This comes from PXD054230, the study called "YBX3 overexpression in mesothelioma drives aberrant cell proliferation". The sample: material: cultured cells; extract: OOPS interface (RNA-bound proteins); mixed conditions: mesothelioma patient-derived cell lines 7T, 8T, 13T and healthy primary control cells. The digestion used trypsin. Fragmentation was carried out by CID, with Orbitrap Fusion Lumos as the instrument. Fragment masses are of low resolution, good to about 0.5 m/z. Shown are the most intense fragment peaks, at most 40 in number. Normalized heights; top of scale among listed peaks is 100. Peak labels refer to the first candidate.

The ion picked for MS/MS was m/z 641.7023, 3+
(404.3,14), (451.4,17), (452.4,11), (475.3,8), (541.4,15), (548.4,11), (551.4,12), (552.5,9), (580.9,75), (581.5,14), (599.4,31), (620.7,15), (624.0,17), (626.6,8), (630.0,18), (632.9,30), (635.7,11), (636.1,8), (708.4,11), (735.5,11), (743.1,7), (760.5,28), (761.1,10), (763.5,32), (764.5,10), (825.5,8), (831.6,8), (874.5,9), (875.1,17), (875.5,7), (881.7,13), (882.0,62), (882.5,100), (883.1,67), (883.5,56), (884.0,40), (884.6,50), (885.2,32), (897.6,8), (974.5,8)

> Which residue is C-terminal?
R, arginine.

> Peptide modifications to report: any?
Yes, this peptide carries a TMTpro tag on the N-terminus and a TMTpro tag on K5.

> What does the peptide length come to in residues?
11 amino acid residues.

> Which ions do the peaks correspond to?
580.9 = y7²⁺, 760.5 = y10²⁺ +FPD, 404.3 = b1 +[TMTpro]-V, 551.4 = b2 +F, 763.5 = b4 +PD, 708.4 = b7²⁺ +K[TMTpro]GY, 825.5 = b9²⁺ +SF, 875.1 = b10²⁺ +V, 743.1 = b8-H2O²⁺, 636.1 = parent-H2O³⁺, 764.5 = b4 M+1

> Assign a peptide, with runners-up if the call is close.
1. [TMTpro]-VFPDK[TMTpro]GYSFVR (99%)

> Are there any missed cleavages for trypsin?
1 missed: after K5.

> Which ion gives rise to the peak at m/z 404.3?
Peak at m/z 404.3, assigned b1: the first residue (V), charge 1+.

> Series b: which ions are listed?
b1, b2, b4, b7, b9 and b10.